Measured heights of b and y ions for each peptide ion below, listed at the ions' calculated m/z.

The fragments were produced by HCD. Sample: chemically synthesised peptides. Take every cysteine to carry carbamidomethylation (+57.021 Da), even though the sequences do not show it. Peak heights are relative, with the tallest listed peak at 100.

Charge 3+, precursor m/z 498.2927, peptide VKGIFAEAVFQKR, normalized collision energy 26
<pre>
#1 (175.119, 2.0) (y1)
#2 (228.171, 9.0) (b2)
#3 (289.674, 4.0) (y4^2+)
#4 (303.214, 2.0) (y2)
#5 (339.208, 3.0) (y5^2+)
#6 (374.727, 6.0) (y6^2+)
#7 (398.276, 1.0) (b4)
#8 (408.734, 1.0) (b8^2+)
#9 (431.272, 4.0) (y3)
#10 (439.248, 2.0) (y7^2+)
#11 (474.767, 4.0) (y8^2+)
#12 (548.301, 18.0) (y9^2+)
#13 (578.341, 15.0) (y4)
#14 (604.843, 4.0) (y10^2+)
#15 (616.382, 1.0) (b6)
#16 (633.354, 100.0) (y11^2+)
#17 (677.409, 6.0) (y5)
#18 (697.401, 17.0) (y12^2+)
#19 (745.424, 3.0) (b7)
#20 (748.446, 6.0) (y6)
#21 (816.461, 5.0) (b8)
#22 (877.489, 4.0) (y7)
#23 (915.530, 1.0) (b9)
#24 (948.526, 3.0) (y8)
#25 (1095.595, 2.0) (y9)
</pre>

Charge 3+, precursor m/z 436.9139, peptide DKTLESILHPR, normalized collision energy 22
<pre>
#1 (175.119, 5.4) (y1)
#2 (205.119, 8.9) (y3^2+)
#3 (244.129, 17.9) (b2)
#4 (261.661, 10.7) (y4^2+)
#5 (272.172, 26.8) (y2)
#6 (318.203, 3.6) (y5^2+)
#7 (337.671, 1.8) (b6^2+)
#8 (345.177, 5.4) (b3)
#9 (361.719, 12.5) (y6^2+)
#10 (394.213, 1.8) (b7^2+)
#11 (409.231, 42.8) (y3)
#12 (426.240, 14.3) (y7^2+)
#13 (458.261, 3.6) (b4)
#14 (482.782, 25.0) (y8^2+)
#15 (519.285, 14.3) (b9^2+)
#16 (522.315, 35.7) (y4)
#17 (533.306, 100.0) (y9^2+)
#18 (587.304, 5.4) (b5)
#19 (635.399, 5.4) (y5)
#20 (674.336, 12.5) (b6)
#21 (722.431, 10.7) (y6)
#22 (787.420, 14.3) (b7)
#23 (851.473, 10.7) (y7)
#24 (900.504, 5.4) (b8)
</pre>

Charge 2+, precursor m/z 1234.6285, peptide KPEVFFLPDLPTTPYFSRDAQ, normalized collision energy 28
<pre>
#1 (147.076, 3.0) (y1)
#2 (226.155, 8.0) (b2)
#3 (355.198, 6.0) (b3)
#4 (454.266, 13.0) (b4)
#5 (576.274, 3.0) (y5)
#6 (601.334, 13.0) (b5)
#7 (748.403, 22.0) (b6)
#8 (804.389, 3.0) (y14^2+)
#9 (861.487, 100.0) (b7)
#10 (983.458, 14.0) (y8)
#11 (1068.562, 4.0) (b18^2+)
#12 (1073.567, 25.0) (b9)
#13 (1122.055, 3.0) (y19^2+)
#14 (1126.075, 17.0) (b19^2+)
#15 (1161.594, 13.0) (b20^2+)
#16 (1170.581, 9.0) (y20^2+)
#17 (1186.651, 15.0) (b10)
#18 (1282.606, 17.0) (y11)
#19 (1395.690, 14.0) (y12)
#20 (1485.799, 2.0) (b13)
#21 (1607.770, 15.0) (y14)
</pre>

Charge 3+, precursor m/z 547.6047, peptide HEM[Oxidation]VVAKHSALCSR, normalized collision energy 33
<pre>
#1 (175.119, 14.3) (y1)
#2 (267.109, 34.5) (b2)
#3 (415.701, 63.1) (y7^2+)
#4 (479.748, 8.3) (y8^2+)
#5 (513.213, 9.5) (b4)
#6 (518.256, 14.3) (b9^2+)
#7 (535.266, 9.5) (y4)
#8 (564.801, 7.1) (y10^2+)
#9 (606.303, 34.5) (y5)
#10 (612.281, 22.6) (b5)
#11 (687.853, 9.5) (y12^2+)
#12 (693.335, 100.0) (y6)
#13 (752.374, 8.3) (y13^2+)
#14 (811.413, 10.7) (b7)
#15 (830.394, 41.7) (y7)
#16 (958.489, 11.9) (y8)
#17 (1029.526, 9.5) (y9)
</pre>

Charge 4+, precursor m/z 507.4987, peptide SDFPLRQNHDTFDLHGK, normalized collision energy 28
<pre>
#1 (147.113, 11.0) (y1)
#2 (171.100, 3.0) (y3^2+)
#3 (203.066, 27.0) (b2)
#4 (204.134, 17.0) (y2)
#5 (227.642, 17.0) (y4^2+)
#6 (341.193, 12.0) (y3)
#7 (350.135, 4.0) (b3)
#8 (409.214, 3.0) (y7^2+)
#9 (454.277, 10.0) (y4)
#10 (527.602, 4.0) (y13^3+)
#11 (535.257, 4.0) (y9^2+)
#12 (548.270, 4.0) (b9^2+)
#13 (559.953, 100.0) (y14^3+)
#14 (569.304, 6.0) (y5)
#15 (605.784, 4.0) (b10^2+)
#16 (608.976, 95.0) (y15^3+)
#17 (647.318, 36.0) (y16^3+)
#18 (656.307, 2.0) (y11^2+)
#19 (716.373, 8.0) (y6)
#20 (787.355, 11.0) (b13^2+)
#21 (790.900, 4.0) (y13^2+)
#22 (817.420, 14.0) (y7)
#23 (839.426, 12.0) (y14^2+)
#24 (932.447, 7.0) (y8)
</pre>

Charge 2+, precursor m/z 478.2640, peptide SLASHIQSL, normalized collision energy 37
<pre>
#1 (110.071, 68.0) (imm. H)
#2 (132.102, 75.0) (y1)
#3 (201.123, 100.0) (b2)
#4 (219.134, 65.0) (y2)
#5 (272.160, 6.0) (b3)
#6 (347.193, 8.0) (y3)
#7 (359.193, 3.0) (b4)
#8 (460.277, 3.0) (y4)
#9 (496.251, 46.0) (b5)
#10 (597.336, 16.0) (y5)
#11 (609.336, 24.0) (b6)
#12 (684.367, 13.0) (y6)
#13 (737.394, 14.0) (b7)
#14 (755.405, 19.0) (y7)
#15 (824.426, 2.0) (b8)
</pre>

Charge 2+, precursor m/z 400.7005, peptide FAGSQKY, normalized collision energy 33
<pre>
#1 (182.081, 24.0) (y1)
#2 (219.113, 53.0) (b2)
#3 (263.137, 1.0) (y4^2+)
#4 (276.134, 8.0) (b3)
#5 (310.176, 100.0) (y2)
#6 (327.166, 10.0) (y6^2+)
#7 (363.166, 1.0) (b4)
#8 (438.235, 9.0) (y3)
#9 (491.225, 2.0) (b5)
#10 (525.267, 13.0) (y4)
#11 (582.288, 63.0) (y5)
#12 (619.320, 2.0) (b6)
#13 (653.325, 61.0) (y6)
</pre>

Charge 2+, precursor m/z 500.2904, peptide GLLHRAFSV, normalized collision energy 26
<pre>
#1 (118.086, 8.0) (y1)
#2 (171.113, 24.0) (b2)
#3 (205.118, 29.0) (y2)
#4 (284.197, 8.0) (b3)
#5 (289.182, 3.0) (b5^2+)
#6 (324.701, 14.0) (b6^2+)
#7 (352.187, 4.0) (y3)
#8 (358.696, 59.0) (y6^2+)
#9 (398.235, 53.0) (b7^2+)
#10 (415.238, 100.0) (y7^2+)
#11 (421.256, 9.0) (b4)
#12 (423.224, 1.0) (y4)
#13 (441.751, 62.0) (b8^2+)
#14 (471.780, 9.0) (y8^2+)
#15 (577.357, 6.0) (b5)
#16 (579.325, 23.0) (y5)
#17 (648.394, 7.0) (b6)
#18 (716.384, 48.0) (y6)
#19 (795.462, 10.0) (b7)
#20 (829.468, 24.0) (y7)
#21 (882.494, 3.0) (b8)
</pre>

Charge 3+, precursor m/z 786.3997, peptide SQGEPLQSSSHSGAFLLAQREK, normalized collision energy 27
<pre>
#1 (216.098, 25.0) (b2)
#2 (273.119, 9.0) (b3)
#3 (402.162, 12.0) (b4)
#4 (560.315, 2.0) (y4)
#5 (612.299, 1.0) (b6)
#6 (631.352, 5.0) (y5)
#7 (740.357, 1.0) (b7)
#8 (744.436, 3.0) (y6)
#9 (765.905, 3.0) (y14^2+)
#10 (809.421, 13.0) (y15^2+)
#11 (857.520, 2.0) (y7)
#12 (873.450, 9.0) (y16^2+)
#13 (929.992, 4.0) (y17^2+)
#14 (978.518, 100.0) (y18^2+)
#15 (1004.589, 2.0) (y8)
#16 (1043.040, 4.0) (y19^2+)
#17 (1071.551, 41.0) (y20^2+)
#18 (1132.647, 2.0) (y10)
#19 (1219.679, 2.0) (y11)
</pre>

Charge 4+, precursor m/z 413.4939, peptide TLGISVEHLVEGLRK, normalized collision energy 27
<pre>
#1 (215.139, 8.0) (b2)
#2 (237.163, 2.0) (y4^2+)
#3 (272.160, 2.0) (b3)
#4 (422.910, 5.0) (y11^3+)
#5 (460.605, 1.0) (y12^3+)
#6 (473.319, 5.0) (y4)
#7 (476.290, 11.0) (y8^2+)
#8 (479.612, 1.0) (y13^3+)
#9 (540.812, 12.0) (y9^2+)
#10 (590.346, 10.0) (y10^2+)
#11 (602.362, 7.0) (y5)
#12 (633.862, 100.0) (y11^2+)
#13 (690.404, 2.0) (y12^2+)
#14 (701.430, 9.0) (y6)
#15 (718.915, 7.0) (y13^2+)
#16 (814.515, 7.0) (y7)
#17 (951.573, 3.0) (y8)
#18 (1080.616, 2.0) (y9)
</pre>

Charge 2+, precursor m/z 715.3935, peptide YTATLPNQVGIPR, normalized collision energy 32
<pre>
#1 (265.118, 9.0) (b2)
#2 (272.172, 9.0) (y2)
#3 (437.203, 4.0) (b4)
#4 (440.754, 8.0) (y8^2+)
#5 (442.277, 5.0) (y4)
#6 (541.346, 3.0) (y5)
#7 (550.287, 1.0) (b5)
#8 (669.404, 1.0) (y6)
#9 (783.447, 4.0) (y7)
#10 (880.500, 100.0) (y8)
#11 (993.584, 12.0) (y9)
#12 (1045.531, 4.0) (b10)
#13 (1094.632, 12.0) (y10)
#14 (1165.669, 12.0) (y11)
</pre>